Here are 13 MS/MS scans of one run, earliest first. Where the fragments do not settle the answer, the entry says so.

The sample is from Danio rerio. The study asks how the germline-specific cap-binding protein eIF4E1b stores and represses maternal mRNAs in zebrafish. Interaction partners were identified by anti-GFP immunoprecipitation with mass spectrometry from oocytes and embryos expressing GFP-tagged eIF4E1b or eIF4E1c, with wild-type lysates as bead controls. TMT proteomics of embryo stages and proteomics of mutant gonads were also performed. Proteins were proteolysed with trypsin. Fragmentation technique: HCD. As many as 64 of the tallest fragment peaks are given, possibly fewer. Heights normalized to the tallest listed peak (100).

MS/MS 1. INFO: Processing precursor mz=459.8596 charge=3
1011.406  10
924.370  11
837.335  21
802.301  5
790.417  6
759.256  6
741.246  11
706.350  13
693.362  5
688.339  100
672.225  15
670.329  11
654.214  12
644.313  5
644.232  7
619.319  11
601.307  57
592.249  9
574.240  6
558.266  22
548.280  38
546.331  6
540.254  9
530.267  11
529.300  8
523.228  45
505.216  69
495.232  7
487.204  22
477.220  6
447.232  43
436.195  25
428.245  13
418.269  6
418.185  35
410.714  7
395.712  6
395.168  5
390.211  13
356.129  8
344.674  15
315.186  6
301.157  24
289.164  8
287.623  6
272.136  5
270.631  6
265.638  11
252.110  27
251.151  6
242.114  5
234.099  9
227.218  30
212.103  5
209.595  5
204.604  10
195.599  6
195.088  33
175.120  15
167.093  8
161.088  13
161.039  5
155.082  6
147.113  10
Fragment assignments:
| m/z | ion |
|---|---|
| 688.34 | y7-H2O |
| 505.22 | b6-H2O |
| 601.31 | y6-H2O |
| 523.23 | b6 |
| 447.23 | y4 |
| 548.28 | y5 |
| 418.19 | b5-H2O |
| 195.09 | b2 |
| 252.11 | b3 |
| 436.20 | b5 |
| 301.16 | y6-H2O++ |
| 837.34 | y8-H2O |
| 672.23 | b7 |
| 344.67 | y7-H2O++ |
| 175.12 | y1 |
| 706.35 | y7 |
| 390.21 | y3 |
| 654.21 | b7-H2O |
| 530.27 | y5-H2O |
| 619.32 | y6 |
| 741.25 | b8-H2O |
| 265.64 | y5-H2O++ |
| 924.37 | y9-H2O |
| 1011.41 | y10-H2O |
| 234.10 | b3-H2O |
| 592.25 | y12++ |
| 167.09 | a2 |
| 289.16 | y2 |
| 495.23 | a6 |
| 644.23 | a7 |
| 759.26 | b8 |
| 155.08 | int. GP |
| 242.11 | int. GPS |
| 212.10 | int. GGP |
| 209.60 | b5-H2O++ |
| 272.14 | y2-NH3 |
| 395.17 | y12+++ |
Call: HGGPSSC[+45.9877]SATGTNR
Probability correct: 90%
Measured neutral mass: 1376.557 Da

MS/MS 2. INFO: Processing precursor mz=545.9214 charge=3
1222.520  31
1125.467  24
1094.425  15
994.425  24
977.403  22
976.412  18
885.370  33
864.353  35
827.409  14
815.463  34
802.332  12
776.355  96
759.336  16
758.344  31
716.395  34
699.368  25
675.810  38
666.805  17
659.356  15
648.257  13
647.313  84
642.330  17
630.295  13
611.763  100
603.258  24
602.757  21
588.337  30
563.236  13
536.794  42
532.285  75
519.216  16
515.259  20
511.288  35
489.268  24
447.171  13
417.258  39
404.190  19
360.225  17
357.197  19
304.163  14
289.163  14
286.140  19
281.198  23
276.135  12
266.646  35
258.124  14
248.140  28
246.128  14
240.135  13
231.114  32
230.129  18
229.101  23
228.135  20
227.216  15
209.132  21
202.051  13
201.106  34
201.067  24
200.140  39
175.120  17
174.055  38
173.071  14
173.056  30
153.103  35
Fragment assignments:
| m/z | ion |
|---|---|
| 611.76 | y9++ |
| 776.36 | y6 |
| 647.31 | y5 |
| 532.29 | y4 |
| 417.26 | y3 |
| 675.81 | y10++ |
| 511.29 | b5 |
| 266.65 | y4++ |
| 201.11 | int. PM-CO |
| 1222.52 | y9 |
| 758.34 | y6-H2O |
| 173.06 | b2 |
| 1125.47 | y8 |
| 994.43 | y7 |
| 603.26 | y9-H2O++ iso1 |
| 229.10 | int. PM |
| 977.40 | y7-NH3 |
| 209.13 | y3++ |
| 602.76 | y9-H2O++ |
| 515.26 | y4-NH3 |
| 357.20 | int. KPM |
| 286.14 | b3 |
| 976.41 | y7-H2O |
| 642.33 | b6 |
| 666.81 | y10-H2O++ |
| 759.34 | y6-NH3 |
| 447.17 | int. PMW[Dioxidation] |
| 563.24 | y8++ |
Call: DGIKPMW[Dioxidation]EDDRNK
Probability correct: 90%
Elemental formula: C68H106N20O25S | Backbone bonds with an ion: 9 of 12 | Measured neutral mass: 1634.742 Da | Residues the ladder does not order: D1-G2, R11-K13

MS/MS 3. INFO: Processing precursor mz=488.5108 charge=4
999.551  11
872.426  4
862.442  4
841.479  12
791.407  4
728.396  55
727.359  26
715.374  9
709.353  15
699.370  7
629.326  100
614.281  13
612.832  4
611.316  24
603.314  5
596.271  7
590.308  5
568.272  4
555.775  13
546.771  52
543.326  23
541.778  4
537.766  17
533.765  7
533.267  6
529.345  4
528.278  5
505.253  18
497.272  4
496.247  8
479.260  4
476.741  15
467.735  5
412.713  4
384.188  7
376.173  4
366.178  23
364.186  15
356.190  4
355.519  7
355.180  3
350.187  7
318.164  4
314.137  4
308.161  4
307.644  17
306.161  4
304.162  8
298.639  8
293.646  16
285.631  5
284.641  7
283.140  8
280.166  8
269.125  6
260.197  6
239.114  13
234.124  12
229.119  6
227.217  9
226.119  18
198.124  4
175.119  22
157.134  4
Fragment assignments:
| m/z | ion |
|---|---|
| 629.33 | y5 |
| 728.40 | y6 |
| 546.77 | b10-H2O++ |
| 727.36 | b6 |
| 611.32 | y5-H2O |
| 175.12 | y1 |
| 226.12 | int. PQ |
| 505.25 | b9++ |
| 307.64 | b5++ |
| 476.74 | b8++ |
| 709.35 | b6-H2O |
| 364.19 | b6++ |
| 614.28 | b5 |
| 555.78 | b10++ |
| 239.11 | b2 |
| 841.48 | y7 |
| 999.55 | y9 |
| 496.25 | b9-H2O++ |
| 283.14 | int. PQG |
| 304.16 | y2 |
| 298.64 | b5-H2O++ |
| 596.27 | b5-H2O |
| 699.37 | a6 |
| 384.19 | int. PQGT |
| 229.12 | int. VE |
| 467.74 | b8-H2O++ |
| 603.31 | b11-H2O++ |
| 497.27 | int. PQGTL |
| 306.16 | y5-H2O++ |
| 356.19 | y6-NH3++ |
| 412.71 | b7++ |
| 318.16 | b8+++ |
| 376.17 | b3 |
| 198.12 | int. PQ-CO |
| 612.83 | y11++ |
| 355.18 | b6-H2O++ |
Call: HTHTHLPQGTLVET[Dehydrated]LER
Probability correct: 50%
Other contenders: HTHTHLPQGTLVE[Dehydrated]TLER - 25%; HTHTHLPQGTLVETLE[Dehydrated]R - 15%
The fragments leave the site open.
Measured neutral mass: 1950.014 Da

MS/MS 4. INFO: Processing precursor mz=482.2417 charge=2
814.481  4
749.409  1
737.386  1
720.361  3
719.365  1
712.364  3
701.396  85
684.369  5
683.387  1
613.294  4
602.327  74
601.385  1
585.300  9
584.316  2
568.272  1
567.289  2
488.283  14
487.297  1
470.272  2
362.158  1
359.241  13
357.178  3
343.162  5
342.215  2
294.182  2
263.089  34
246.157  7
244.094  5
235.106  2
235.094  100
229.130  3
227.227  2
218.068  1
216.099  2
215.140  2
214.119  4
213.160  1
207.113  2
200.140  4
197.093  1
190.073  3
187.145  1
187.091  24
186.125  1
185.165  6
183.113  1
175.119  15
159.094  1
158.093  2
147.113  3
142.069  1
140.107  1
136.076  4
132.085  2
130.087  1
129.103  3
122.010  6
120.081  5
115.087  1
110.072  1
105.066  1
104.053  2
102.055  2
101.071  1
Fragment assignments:
| m/z | ion |
|---|---|
| 235.09 | a2 |
| 701.40 | y6 |
| 602.33 | y5 |
| 263.09 | b2 |
| 175.12 | y1 |
| 488.28 | y4 |
| 359.24 | y3 |
| 585.30 | y5-NH3 |
| 246.16 | y2 |
| 185.17 | int. LV-CO |
| 122.01 | a1 |
| 244.09 | int. NE |
| 684.37 | y6-NH3 |
| 343.16 | int. VNE |
| 814.48 | y7 |
| 214.12 | int. VN |
| 357.18 | int. NEL |
| 229.13 | y2-NH3 |
| 342.22 | y3-NH3 |
| 158.09 | y1-NH3 |
| 216.10 | int. NE-CO |
| 470.27 | y4-H2O |
| 102.06 | imm E |
| 584.32 | y5-H2O |
| 213.16 | int. LV |
| 362.16 | b3 |
| 683.39 | y6-H2O |
| 186.13 | int. VN-CO |
Call: C[+45.9877]LVNELAR
Probability correct: 90%
Measured neutral mass: 962.469 Da

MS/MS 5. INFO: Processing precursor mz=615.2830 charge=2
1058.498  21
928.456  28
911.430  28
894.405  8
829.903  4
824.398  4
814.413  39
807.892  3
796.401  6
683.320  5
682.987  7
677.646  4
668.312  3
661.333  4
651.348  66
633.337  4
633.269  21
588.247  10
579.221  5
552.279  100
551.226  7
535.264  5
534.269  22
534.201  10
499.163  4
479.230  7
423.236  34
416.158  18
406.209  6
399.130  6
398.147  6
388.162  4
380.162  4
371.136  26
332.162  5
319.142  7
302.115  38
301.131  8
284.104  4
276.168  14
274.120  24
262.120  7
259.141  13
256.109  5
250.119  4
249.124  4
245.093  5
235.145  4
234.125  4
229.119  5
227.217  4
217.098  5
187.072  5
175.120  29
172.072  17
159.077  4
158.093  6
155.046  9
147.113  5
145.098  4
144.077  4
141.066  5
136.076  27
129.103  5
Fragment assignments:
| m/z | ion |
|---|---|
| 552.28 | y4 |
| 651.35 | y5 |
| 814.41 | y6 |
| 302.12 | b3-NH3 |
| 423.24 | y3 |
| 175.12 | y1 |
| 911.43 | y7 |
| 136.08 | imm Y |
| 534.27 | y4-H2O |
| 1058.50 | y8 |
| 416.16 | b4 |
| 172.07 | b2 |
| 276.17 | y2 |
| 259.14 | y2-NH3 |
| 155.05 | b2-NH3 |
| 301.13 | b3-H2O |
| 894.41 | y7-NH3 |
| 319.14 | b3 |
| 262.12 | int. NF |
| 551.23 | a5 |
| 158.09 | y1-NH3 |
| 398.15 | b4-H2O |
| 399.13 | b4-NH3 |
| 796.40 | y6-H2O |
| 406.21 | y3-NH3 |
| 229.12 | int. VE |
| 217.10 | int. FN[Ammonia-loss]-CO |
| 579.22 | b5 |
| 245.09 | int. FN[Ammonia-loss] |
| 388.16 | a4 |
| 144.08 | a2 |
| 633.34 | y5-H2O |
| 249.12 | int. FT |
| 234.13 | int. NF-CO |
Call: GNFN[Ammonia-loss]YVEFTR
Probability correct: 75%
Measured neutral mass: 1228.551 Da

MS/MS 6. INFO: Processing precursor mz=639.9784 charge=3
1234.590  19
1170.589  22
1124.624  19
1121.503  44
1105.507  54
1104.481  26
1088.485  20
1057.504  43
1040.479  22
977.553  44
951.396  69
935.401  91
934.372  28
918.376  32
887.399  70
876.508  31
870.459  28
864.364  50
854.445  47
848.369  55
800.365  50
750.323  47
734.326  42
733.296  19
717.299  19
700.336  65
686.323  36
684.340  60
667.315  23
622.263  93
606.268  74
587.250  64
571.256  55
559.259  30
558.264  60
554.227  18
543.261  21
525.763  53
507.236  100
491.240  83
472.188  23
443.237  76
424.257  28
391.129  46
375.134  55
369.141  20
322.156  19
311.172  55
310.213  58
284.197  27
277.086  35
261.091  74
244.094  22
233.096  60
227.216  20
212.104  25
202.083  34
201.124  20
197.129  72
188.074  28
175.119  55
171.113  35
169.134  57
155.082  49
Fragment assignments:
| m/z | ion |
|---|---|
| 507.24 | y4 |
| 622.26 | y5 |
| 443.24 | y4-CH4SO |
| 261.09 | b2 |
| 887.40 | y8-CH4SO |
| 951.40 | y8 |
| 558.26 | y5-CH4SO |
| 684.34 | b6 |
| 233.10 | a2 |
| 310.21 | int. PVI |
| 571.26 | b5 |
| 175.12 | y1 |
| 375.13 | b3 |
| 311.17 | int. NPV |
| 800.37 | y7-CH4SO |
| 864.36 | y7 |
| 854.45 | b8 |
| 750.32 | y6 |
| 1121.50 | y10 |
| 1057.50 | y10-CH4SO |
| 686.32 | y6-CH4SO |
| 424.26 | int. NPVI |
| 934.37 | y8-NH3 |
| 284.20 | int. ILG |
| 1104.48 | y10-NH3 |
| 472.19 | b4 |
| 667.32 | b6-NH3 |
| 1170.59 | y11-CH4SO |
| 543.26 | a5 |
| 733.30 | y6-NH3 |
| 1234.59 | y11 |
| 322.16 | y2 |
| 554.23 | b5-NH3 |
Call: MENPVILGLSNQN[Deamidated]GQM[Oxidation]R
Probability correct: 99%
Elemental formula: C78H132N24O28S2 | Backbone bonds with an ion: 14 of 16 | Measured neutral mass: 1916.913 Da | Residues the ladder does not order: M1-E2, G14-Q15

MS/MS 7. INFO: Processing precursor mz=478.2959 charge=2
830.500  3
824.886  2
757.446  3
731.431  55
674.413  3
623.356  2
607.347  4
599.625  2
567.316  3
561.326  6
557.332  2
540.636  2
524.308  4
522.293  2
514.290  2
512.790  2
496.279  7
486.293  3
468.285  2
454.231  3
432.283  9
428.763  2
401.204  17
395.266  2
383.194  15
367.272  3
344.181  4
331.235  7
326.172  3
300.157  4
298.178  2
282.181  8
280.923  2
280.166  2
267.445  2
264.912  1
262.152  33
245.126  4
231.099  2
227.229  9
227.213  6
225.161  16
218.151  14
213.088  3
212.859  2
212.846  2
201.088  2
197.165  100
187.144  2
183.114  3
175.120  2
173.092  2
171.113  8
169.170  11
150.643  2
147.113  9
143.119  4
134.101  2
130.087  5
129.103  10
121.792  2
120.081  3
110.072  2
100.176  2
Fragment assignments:
| m/z | ion |
|---|---|
| 197.17 | a2 |
| 731.43 | y7 |
| 401.20 | int. GLET |
| 225.16 | b2 |
| 218.15 | y2 |
| 129.10 | y1-H2O |
| 147.11 | y1 |
| 432.28 | y4 |
| 282.18 | b3 |
| 171.11 | int. GL |
| 331.24 | y3 |
| 561.33 | y5 |
| 130.09 | y1-NH3 |
| 143.12 | int. GL-CO |
| 300.16 | int. GLE |
| 607.35 | b6-H2O |
| 344.18 | int. LET |
| 524.31 | b5 |
| 674.41 | y6 |
| 326.17 | int. LET-H2O |
| 213.09 | int. ET-H2O |
| 367.27 | a4 |
| 830.50 | y8 |
| 395.27 | b4 |
| 231.10 | int. ET |
Call: [Delta:H(2)C(2)]-VVGLETIAK
Probability correct: 85%
Backbone bonds with an ion: 8 of 8 | Measured neutral mass: 954.577 Da | Residues the ladder does not order: none

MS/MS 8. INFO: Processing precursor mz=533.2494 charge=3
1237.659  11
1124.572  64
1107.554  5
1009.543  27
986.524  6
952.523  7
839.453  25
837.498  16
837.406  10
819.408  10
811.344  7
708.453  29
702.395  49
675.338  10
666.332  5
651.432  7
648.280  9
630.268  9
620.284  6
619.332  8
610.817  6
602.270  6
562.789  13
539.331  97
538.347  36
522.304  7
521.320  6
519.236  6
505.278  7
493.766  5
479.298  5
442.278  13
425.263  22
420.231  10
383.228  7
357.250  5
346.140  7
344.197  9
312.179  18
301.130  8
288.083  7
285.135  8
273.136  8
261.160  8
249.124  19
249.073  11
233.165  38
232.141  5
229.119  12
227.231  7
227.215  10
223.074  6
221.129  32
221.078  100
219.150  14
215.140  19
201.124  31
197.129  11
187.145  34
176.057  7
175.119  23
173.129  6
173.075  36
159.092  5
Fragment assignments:
| m/z | ion |
|---|---|
| 221.08 | a2 |
| 539.33 | y5 |
| 702.40 | y6 |
| 839.45 | y7 |
| 175.12 | y1 |
| 442.28 | y4 |
| 249.07 | b2 |
| 675.34 | y11++ |
| 420.23 | y7++ |
| 522.30 | y5-NH3 |
| 986.52 | y8 |
| 610.82 | y10++ |
| 519.24 | int. SFFH |
| 666.33 | y11-H2O++ |
| 232.14 | y2 |
| 493.77 | y8++ |
Call: C[+45.9877]VESFFHYPPLGR
Probability correct: 90%
Measured neutral mass: 1596.726 Da

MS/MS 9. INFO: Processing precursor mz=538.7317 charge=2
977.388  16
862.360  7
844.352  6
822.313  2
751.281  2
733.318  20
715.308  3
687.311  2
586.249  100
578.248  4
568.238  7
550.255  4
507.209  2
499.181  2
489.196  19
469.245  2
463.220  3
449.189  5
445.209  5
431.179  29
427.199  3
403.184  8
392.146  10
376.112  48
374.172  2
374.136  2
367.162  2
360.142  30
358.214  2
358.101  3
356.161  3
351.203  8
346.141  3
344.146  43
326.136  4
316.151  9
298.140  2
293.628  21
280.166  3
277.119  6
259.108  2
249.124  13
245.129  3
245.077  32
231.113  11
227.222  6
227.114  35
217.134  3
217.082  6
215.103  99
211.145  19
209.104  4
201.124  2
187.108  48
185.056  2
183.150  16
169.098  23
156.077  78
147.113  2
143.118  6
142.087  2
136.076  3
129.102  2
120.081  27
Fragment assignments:
| m/z | ion |
|---|---|
| 586.25 | y5 |
| 215.10 | b2 |
| 156.08 | y1 |
| 187.11 | a2 |
| 376.11 | y3 |
| 344.15 | b3 |
| 227.11 | y2 |
| 245.08 | int. DE |
| 360.14 | int. PLC[+45.9877] |
| 431.18 | int. PLC[+45.9877]A |
| 120.08 | imm F |
| 293.63 | y5++ |
| 733.32 | y6 |
| 211.15 | int. PL |
| 489.20 | y4 |
| 977.39 | y8 |
| 183.15 | int. PL-CO |
| 249.12 | int. EF-CO |
| 392.15 | int. DEF |
| 316.15 | a3 |
| 862.36 | y7 |
| 217.08 | int. DE-CO |
| 844.35 | y7-H2O |
| 277.12 | int. EF |
| 326.14 | b3-H2O |
| 209.10 | y2-H2O |
| 245.13 | int. FP |
| 356.16 | int. EFP-H2O |
| 217.13 | int. FP-CO |
| 358.10 | y3-H2O |
| 367.16 | y6++ |
| 507.21 | int. FPLC[+45.9877] |
| 358.21 | int. FPL |
| 259.11 | int. EF-H2O |
| 374.17 | int. EFP |
| 374.14 | int. DEF-H2O |
Call: VDEFPLC[+45.9877]AH
Probability correct: 90%
Measured neutral mass: 1075.449 Da

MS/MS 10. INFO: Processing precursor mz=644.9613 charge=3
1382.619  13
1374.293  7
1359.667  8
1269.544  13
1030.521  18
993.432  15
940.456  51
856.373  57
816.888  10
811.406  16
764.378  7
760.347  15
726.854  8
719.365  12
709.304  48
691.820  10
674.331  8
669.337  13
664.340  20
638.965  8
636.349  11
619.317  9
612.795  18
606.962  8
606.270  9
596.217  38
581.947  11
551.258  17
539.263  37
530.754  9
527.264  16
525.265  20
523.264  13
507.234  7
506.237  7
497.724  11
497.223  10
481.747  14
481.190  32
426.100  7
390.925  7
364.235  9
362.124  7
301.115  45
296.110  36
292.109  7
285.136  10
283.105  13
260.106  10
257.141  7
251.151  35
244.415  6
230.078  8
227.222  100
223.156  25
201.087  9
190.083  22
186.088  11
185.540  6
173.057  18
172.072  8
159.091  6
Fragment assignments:
| m/z | ion |
|---|---|
| 856.37 | y7 |
| 940.46 | b8 |
| 709.30 | y6 |
| 301.12 | b3 |
| 596.22 | y5 |
| 539.26 | b9++ |
| 296.11 | y2 |
| 251.15 | int. LH |
| 481.19 | y4 |
| 223.16 | int. LH-CO |
| 664.34 | b6 |
| 612.80 | b10++ |
| 173.06 | b2 |
| 551.26 | b5 |
| 527.26 | int. HLFE |
| 811.41 | b7 |
| 760.35 | y12++ |
| 993.43 | y8 |
| 1269.54 | y10 |
| 283.11 | b3-H2O |
| 669.34 | b11++ |
| 523.26 | a5 |
| 1382.62 | y11 |
| 186.09 | int. GQ |
| 636.35 | a6 |
| 497.72 | y8++ iso1 |
| 497.22 | y8++ |
| 285.14 | int. HF |
| 691.82 | y11++ |
| 816.89 | y13++ |
| 364.24 | int. LHL |
| 530.75 | b9-NH3++ |
| 638.97 | precursor-H2O+++ |
| 726.85 | b12++ |
| 257.14 | int. HF-CO |
Call: DGQLHLFEHFLN[+0.9840]GQC[+45.9877]K
Probability correct: 90%
Measured neutral mass: 1931.862 Da

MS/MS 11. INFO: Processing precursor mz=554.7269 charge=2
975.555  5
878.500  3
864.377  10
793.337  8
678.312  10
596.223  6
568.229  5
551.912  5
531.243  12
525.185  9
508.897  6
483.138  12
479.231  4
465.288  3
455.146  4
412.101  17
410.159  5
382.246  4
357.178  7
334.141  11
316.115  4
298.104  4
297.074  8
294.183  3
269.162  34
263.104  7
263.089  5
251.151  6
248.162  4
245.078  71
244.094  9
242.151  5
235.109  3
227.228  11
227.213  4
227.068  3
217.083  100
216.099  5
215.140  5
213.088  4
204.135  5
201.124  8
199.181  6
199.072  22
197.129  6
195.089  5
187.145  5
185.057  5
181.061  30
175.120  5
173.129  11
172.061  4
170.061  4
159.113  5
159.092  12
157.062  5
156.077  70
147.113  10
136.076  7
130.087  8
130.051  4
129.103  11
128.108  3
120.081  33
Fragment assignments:
| m/z | ion |
|---|---|
| 217.08 | a2 |
| 245.08 | b2 |
| 156.08 | y1 |
| 269.16 | y2 |
| 120.08 | imm F |
| 412.10 | int. DFC[+45.9877] |
| 483.14 | int. ADFC[+45.9877] |
| 531.24 | y4 |
| 334.14 | int. ADF |
| 864.38 | y7 |
| 678.31 | y5 |
| 525.19 | int. DFC[+45.9877]I |
| 297.07 | int. FC[+45.9877] |
| 793.34 | y6 |
| 263.10 | int. DF |
| 251.15 | y2-H2O |
| 410.16 | int. FC[+45.9877]I |
| 263.09 | int. C[+45.9877]I |
| 298.10 | b3-H2O |
| 316.12 | b3 |
| 382.25 | y3 |
| 235.11 | int. DF-CO |
| 227.07 | b2-H2O |
Call: DEADFC[+45.9877]IIH
Probability correct: 90%
Measured neutral mass: 1107.439 Da

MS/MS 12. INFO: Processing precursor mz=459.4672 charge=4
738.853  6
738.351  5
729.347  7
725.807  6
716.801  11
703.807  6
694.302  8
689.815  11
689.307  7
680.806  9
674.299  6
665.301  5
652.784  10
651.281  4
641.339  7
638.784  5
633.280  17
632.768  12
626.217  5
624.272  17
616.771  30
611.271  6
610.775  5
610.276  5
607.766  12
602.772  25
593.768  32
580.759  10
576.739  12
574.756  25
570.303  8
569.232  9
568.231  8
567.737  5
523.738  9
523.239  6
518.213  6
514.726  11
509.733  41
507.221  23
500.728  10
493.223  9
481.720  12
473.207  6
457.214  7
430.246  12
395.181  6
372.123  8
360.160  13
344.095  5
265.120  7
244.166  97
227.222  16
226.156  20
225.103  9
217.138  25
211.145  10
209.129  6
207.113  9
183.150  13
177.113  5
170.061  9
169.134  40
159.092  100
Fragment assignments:
| m/z | ion |
|---|---|
| 159.09 | imm W |
| 244.17 | y2 |
| 217.14 | a2 |
| 226.16 | y2-H2O |
| 633.28 | y10++ |
| 624.27 | y10-H2O++ |
| 183.15 | int. PL-CO |
| 360.16 | b3 |
| 430.25 | y3 |
| 576.74 | y9++ |
| 211.15 | int. PL |
| 207.11 | y3-NH3++ |
| 570.30 | b5 |
| 568.23 | y9-NH3++ |
| 729.35 | y12-H2O++ |
| 641.34 | y6-H2O |
| 457.21 | b4 |
| 738.85 | y12++ iso1 |
| 567.74 | y9-H2O++ |
| 738.35 | y12++ |
Call: LMDPLLYEYAGTWPK, carrying a calcium ion in place of two protons (+37.947 Da) at an undetermined site
Probability correct: 40%
Measured neutral mass: 1833.840 Da

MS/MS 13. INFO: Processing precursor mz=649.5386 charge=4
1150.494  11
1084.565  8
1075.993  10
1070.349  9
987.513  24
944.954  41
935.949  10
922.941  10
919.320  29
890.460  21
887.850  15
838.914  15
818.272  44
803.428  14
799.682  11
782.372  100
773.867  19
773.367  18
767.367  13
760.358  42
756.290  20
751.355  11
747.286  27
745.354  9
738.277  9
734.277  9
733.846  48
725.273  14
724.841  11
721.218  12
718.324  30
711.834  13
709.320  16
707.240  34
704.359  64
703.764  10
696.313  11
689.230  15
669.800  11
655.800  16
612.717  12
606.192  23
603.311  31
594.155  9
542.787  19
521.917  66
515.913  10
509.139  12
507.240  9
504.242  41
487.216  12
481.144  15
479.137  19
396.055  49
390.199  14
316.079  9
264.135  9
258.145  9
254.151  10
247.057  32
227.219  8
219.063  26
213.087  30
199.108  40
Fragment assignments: nothing assigned
Call: not identified
Measured neutral mass: 2594.125 Da